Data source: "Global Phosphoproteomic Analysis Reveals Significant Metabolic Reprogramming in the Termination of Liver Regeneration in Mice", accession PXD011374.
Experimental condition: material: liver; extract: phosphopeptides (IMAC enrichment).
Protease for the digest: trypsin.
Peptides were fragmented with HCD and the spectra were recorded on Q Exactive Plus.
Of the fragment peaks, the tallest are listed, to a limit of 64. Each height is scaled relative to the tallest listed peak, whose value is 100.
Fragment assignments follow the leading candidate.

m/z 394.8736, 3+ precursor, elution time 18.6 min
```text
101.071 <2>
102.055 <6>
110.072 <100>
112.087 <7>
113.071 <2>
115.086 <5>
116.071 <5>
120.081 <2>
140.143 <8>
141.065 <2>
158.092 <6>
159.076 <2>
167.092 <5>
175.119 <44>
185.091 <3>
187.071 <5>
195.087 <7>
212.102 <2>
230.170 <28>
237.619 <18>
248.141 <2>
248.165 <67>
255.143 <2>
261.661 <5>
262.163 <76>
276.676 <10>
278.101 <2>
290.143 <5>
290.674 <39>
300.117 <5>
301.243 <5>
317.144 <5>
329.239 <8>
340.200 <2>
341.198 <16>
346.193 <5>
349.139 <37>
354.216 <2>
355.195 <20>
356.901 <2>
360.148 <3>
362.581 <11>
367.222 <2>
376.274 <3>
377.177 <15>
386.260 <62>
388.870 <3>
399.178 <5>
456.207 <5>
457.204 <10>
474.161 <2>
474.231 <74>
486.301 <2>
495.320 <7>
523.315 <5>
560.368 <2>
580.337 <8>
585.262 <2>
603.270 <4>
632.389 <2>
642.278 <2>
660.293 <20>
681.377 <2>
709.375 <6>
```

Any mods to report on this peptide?
Yes, as follows: a TMT 6/10/11-plex tag on the N-terminus.

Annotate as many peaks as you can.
{"imm E": 102.055, "imm H": 110.072, "imm R-NH3": 112.087, "y1-NH3": 158.092, "internal GE-CO": 159.076, "internal GH-CO": 167.092, "y1": 175.119, "internal PS": 185.091, "internal GE": 187.071, "internal GH": 195.087, "tag ion": 230.170, "y4++": 237.619, "b3++": 262.163, "y2": 290.143, "b4++": 290.674, "internal PSD": 300.117, "a1": 301.243, "b1": 329.239, "b5-H2O++": 346.193, "b5++": 355.195, "y3-NH3": 360.148, "y3": 377.177, "b2": 386.260, "prec-H2O+++": 388.870, "y7++": 399.178, "y4-NH3": 457.204, "y4": 474.231, "a3": 495.320, "b3": 523.315, "b4": 580.337, "y5-H2O": 585.262, "y5": 603.270, "y6-H2O": 642.278, "y6": 660.293, "b5": 709.375}

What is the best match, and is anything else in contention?
[+229.1629]-VGHGEPSDR (confidence 99%)